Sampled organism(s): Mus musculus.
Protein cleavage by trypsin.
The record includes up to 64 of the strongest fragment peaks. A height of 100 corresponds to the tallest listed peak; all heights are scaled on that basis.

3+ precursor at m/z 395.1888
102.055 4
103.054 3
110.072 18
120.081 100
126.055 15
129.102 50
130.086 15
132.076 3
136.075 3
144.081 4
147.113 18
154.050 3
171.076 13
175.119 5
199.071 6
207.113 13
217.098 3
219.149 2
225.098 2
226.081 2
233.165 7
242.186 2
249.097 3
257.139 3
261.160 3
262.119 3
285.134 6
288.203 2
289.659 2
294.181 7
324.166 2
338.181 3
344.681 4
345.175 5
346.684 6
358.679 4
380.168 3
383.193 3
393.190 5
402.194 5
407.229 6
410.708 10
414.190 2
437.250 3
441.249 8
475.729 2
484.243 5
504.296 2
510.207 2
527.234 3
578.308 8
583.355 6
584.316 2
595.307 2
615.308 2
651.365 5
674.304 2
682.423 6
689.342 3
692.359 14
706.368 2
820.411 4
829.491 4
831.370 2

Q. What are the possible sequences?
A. ESFNQHFFK - almost certain, 99%

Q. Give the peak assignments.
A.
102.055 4 a1
103.054 3 unknown
110.072 18 immonium H
120.081 100 immonium F
126.055 15 unknown
129.102 50 y1-H2O
130.086 15 y1-NH3
132.076 3 unknown
136.075 3 unknown
144.081 4 unknown
147.113 18 y1
154.050 3 unknown
171.076 13 unknown
175.119 5 unknown
199.071 6 b2-H2O
207.113 13 unknown
217.098 3 unknown
219.149 2 unknown
225.098 2 unknown
226.081 2 unknown
233.165 7 unknown
242.186 2 unknown
249.097 3 unknown
257.139 3 internal-HF-CO
261.160 3 unknown
262.119 3 internal-FN
285.134 6 internal-HF
288.203 2 unknown
289.659 2 y4++
294.181 7 y2
324.166 2 unknown
338.181 3 unknown
344.681 4 unknown
345.175 5 y5-NH3++
346.684 6 unknown
358.679 4 unknown
380.168 3 internal-NQH
383.193 3 unknown
393.190 5 unknown
402.194 5 y6-NH3++
407.229 6 unknown
410.708 10 y6++
414.190 2 unknown
437.250 3 unknown
441.249 8 y3
475.729 2 y7-NH3++
484.243 5 y7++
504.296 2 unknown
510.207 2 unknown
527.234 3 internal-FNQH
578.308 8 y4
583.355 6 unknown
584.316 2 unknown
595.307 2 unknown
615.308 2 unknown
651.365 5 unknown
674.304 2 unknown
682.423 6 unknown
689.342 3 y5-NH3
692.359 14 unknown
706.368 2 y5
820.411 4 y6
829.491 4 unknown
831.370 2 unknown

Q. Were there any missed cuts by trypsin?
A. The peptide contains none.

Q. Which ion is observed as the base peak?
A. At m/z 120.081 the ion is immonium F, which denotes the immonium ion of phenylalanine.

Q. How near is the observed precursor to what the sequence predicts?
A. Expected m/z 395.1892; deviation -1.0 ppm.

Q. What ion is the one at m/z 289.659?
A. The peak at m/z 289.659 is assigned to y4++, which represents the last 4 residues (HFFK), charge 2+.